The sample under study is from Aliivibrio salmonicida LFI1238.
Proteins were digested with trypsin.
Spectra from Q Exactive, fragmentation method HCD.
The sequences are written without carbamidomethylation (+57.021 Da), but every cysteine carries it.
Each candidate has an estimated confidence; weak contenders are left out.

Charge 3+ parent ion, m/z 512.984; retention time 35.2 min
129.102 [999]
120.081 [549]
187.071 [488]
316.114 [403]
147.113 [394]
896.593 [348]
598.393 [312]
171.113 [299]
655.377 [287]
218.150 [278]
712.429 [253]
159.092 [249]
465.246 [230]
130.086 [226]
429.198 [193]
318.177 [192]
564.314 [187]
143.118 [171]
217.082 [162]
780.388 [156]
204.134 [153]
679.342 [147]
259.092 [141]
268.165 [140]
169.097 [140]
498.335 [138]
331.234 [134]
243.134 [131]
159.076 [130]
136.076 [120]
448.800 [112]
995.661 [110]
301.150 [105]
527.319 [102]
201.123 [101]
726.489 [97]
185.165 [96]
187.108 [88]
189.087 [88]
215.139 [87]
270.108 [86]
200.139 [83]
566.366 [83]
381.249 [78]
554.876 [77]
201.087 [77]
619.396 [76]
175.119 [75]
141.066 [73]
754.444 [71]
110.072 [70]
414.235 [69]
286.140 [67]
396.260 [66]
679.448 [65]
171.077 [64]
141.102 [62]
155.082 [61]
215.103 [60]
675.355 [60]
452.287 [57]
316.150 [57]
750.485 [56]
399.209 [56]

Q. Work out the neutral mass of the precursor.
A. It comes to 1535.930 Da, via (m/z − 1.00728) × 3.

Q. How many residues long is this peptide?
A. Residues: 15.

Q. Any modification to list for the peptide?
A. No modification to report.

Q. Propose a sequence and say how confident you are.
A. LGEELVGLKPAVLAK (99%)

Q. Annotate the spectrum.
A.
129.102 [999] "y1-H2O"
120.081 [549] "unknown"
187.071 [488] "unknown"
316.114 [403] "internal GEE"
147.113 [394] "y1"
896.593 [348] "y9"
598.393 [312] "y6"
171.113 [299] "b2"
655.377 [287] "unknown"
218.150 [278] "y2"
712.429 [253] "y14^2+"
159.092 [249] "unknown"
465.246 [230] "unknown"
130.086 [226] "y1-NH3"
429.198 [193] "b4"
318.177 [192] "unknown"
564.314 [187] "unknown"
143.118 [171] "a2"
217.082 [162] "unknown"
780.388 [156] "unknown"
204.134 [153] "unknown"
679.342 [147] "unknown"
259.092 [141] "unknown"
268.165 [140] "internal PAV"
169.097 [140] "unknown"
498.335 [138] "y10^2+"
331.234 [134] "y3"
243.134 [131] "unknown"
159.076 [130] "unknown"
136.076 [120] "unknown"
448.800 [112] "y9^2+"
995.661 [110] "y10"
301.150 [105] "unknown"
527.319 [102] "unknown"
201.123 [101] "y2-NH3"
726.489 [97] "y7"
185.165 [96] "unknown"
187.108 [88] "unknown"
189.087 [88] "unknown"
215.139 [87] "unknown"
270.108 [86] "unknown"
200.139 [83] "unknown"
566.366 [83] "unknown"
381.249 [78] "internal PAVL"
554.876 [77] "y11^2+"
201.087 [77] "unknown"
619.396 [76] "y12^2+"
175.119 [75] "unknown"
141.066 [73] "unknown"
754.444 [71] "unknown"
110.072 [70] "unknown"
414.235 [69] "unknown"
286.140 [67] "unknown"
396.260 [66] "internal GLKP"
679.448 [65] "unknown"
171.077 [64] "unknown"
141.102 [62] "unknown"
155.082 [61] "unknown"
215.103 [60] "unknown"
675.355 [60] "unknown"
452.287 [57] "internal PAVLA"
316.150 [57] "unknown"
750.485 [56] "unknown"
399.209 [56] "unknown"
Another precursor seems to contribute: KADVLAGVTDVFNGK, charge 3, m/z 511.95; its peaks: b2 200.139, y2 204.134, y3 318.177, b4 414.235, y4 465.246, b5 527.319, y5 564.314, b7 655.377, y6 679.342, b8 754.444, y7 780.388